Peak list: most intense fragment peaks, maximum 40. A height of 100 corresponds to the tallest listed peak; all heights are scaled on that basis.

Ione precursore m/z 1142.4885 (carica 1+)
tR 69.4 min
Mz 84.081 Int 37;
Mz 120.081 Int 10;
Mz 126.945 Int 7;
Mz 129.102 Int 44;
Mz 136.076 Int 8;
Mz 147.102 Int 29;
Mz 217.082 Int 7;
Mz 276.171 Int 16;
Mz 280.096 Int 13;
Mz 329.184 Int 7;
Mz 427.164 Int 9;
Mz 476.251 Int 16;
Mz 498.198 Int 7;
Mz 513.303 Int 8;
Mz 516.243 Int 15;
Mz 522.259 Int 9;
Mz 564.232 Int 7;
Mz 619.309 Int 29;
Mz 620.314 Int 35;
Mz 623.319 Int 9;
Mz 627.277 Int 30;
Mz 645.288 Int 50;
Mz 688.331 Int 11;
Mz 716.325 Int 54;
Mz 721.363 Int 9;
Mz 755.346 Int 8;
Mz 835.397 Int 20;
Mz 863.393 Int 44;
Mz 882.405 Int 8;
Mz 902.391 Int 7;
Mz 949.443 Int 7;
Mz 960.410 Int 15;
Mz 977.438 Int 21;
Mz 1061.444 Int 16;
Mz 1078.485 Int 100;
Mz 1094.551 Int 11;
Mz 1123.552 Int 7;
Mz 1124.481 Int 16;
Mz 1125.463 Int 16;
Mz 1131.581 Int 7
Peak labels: 84.08 imm. K-NH3, 120.08 imm. F, 276.17 internal-FK, 280.10 y2+, 329.18 internal-KEA, 427.16 y3+, 476.25 internal-FKEA, 498.20 y4+, 516.24 b4+, 627.28 b5-H2O+, 645.29 b5+, 688.33 a6+, 716.33 b6+, 755.35 y6+, 835.40 a7+, 863.39 b7+, 949.44 a8+, 960.41 b8-NH3+, 977.44 b8+, 1078.49 precursor-CH4SO+, 1124.48 precursor-H2O+, 1125.46 precursor-NH3+
Peptide: [-17.0265]-QEFKEAFNM[+15.9949], 0.99
Modifications: cyclisation to pyroglutamate on the N-terminus and oxidation on M9
Elemental formula: C51H71N11O17S
Calculated monoisotopic mass: 1141.4750 Da
Precursor mass error: +5.4 ppm
Cleavages seen: 6 of 8
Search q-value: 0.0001
Stretches of unproven order: Q1-F3

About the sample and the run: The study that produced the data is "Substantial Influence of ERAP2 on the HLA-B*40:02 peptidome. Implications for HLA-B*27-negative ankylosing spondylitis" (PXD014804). Biological source: Homo sapiens. Sample conditions: strain: HMy2.C1R transfected with HLA-B*40:02; material: B lymphoblastoid cells; extract: HLA class I-bound peptides (W6/32 immunoaffinity, acid elution). The spectra come from peptides that were not subjected to protease digestion. Tandem mass spectra were obtained on Q Exactive by means of HCD fragmentation.